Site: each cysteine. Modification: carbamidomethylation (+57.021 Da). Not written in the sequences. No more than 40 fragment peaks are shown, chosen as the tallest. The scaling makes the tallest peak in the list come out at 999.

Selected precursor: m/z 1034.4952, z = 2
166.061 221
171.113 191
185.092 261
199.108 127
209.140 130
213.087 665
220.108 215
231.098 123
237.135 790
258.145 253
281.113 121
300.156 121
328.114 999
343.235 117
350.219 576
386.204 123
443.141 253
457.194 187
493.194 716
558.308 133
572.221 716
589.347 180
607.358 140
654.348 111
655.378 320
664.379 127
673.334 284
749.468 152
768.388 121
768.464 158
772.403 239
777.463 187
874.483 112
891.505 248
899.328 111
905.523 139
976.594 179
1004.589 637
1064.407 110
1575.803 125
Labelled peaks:
y2 +DF: 281.113
y4 +PD: 493.194
y9: 1064.407
b2 +VH: 237.135
b3 +L: 350.219
b5 +KE: 607.358
b6 +G: 664.379
b7 +I: 777.463
b8 +N: 891.505
b9 +L: 1004.589
b14: 1575.803
b5-H2O: 589.347
b8-NH3: 874.483
a2: 209.140
a7: 749.468
a9: 976.594
internal-EGI: 300.156
internal-DPD: 328.114
internal-DPDD: 443.141
internal-PTEE: 457.194
internal-PTEED: 572.221
Sequence: VHLKEGINLPTEEDPDDF (confident)
Modified residues: none | Chemical formula: C91H138N22O33 | Theoretical neutral mass: 2066.9797 Da | Mass error: -1.8 ppm | Bonds covered: 9 of 17 | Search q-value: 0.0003 | Source protein: Kynurenine--oxoglutarate transaminase (nkat-3, Q8MP09) | Residues: 366-383 | Order not fixed by the main ion series: V1-H2, K4-E5, P10-D14, P15-D16, D17-F18

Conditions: Biological source: Caenorhabditis elegans. Recorded for this sample: strain: syp-4::ha(ie29); gfp::cosa-1(meIs8); genotype: HA-tagged SYP-4, GFP-tagged COSA-1; material: meiotic nuclei from germline; time: young adult (48 hours after L1); medium: peptone-enriched nematode growth medium with E. coli OP50; treatment: bait: anti-HA antibody (SYP-4::HA); extract: anti-HA immunoprecipitation, in-gel digestion. The protease here was chymotrypsin.